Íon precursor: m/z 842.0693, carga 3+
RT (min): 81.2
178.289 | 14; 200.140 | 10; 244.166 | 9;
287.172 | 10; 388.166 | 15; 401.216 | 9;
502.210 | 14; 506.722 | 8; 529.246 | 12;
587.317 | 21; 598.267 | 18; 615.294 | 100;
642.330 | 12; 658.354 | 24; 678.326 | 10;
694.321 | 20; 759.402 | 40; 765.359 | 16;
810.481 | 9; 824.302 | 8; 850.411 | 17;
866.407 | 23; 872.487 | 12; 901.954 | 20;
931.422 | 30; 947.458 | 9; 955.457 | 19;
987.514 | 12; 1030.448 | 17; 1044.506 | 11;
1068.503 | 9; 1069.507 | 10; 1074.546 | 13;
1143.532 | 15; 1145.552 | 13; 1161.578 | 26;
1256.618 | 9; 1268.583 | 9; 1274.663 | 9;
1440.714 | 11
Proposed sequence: no confident match

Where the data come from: organism=Escherichia coli. The sample: fraction: peptide SEC fraction 9. The protease here was trypsin. Fragment spectra were generated by HCD and measured on Orbitrap Fusion Lumos.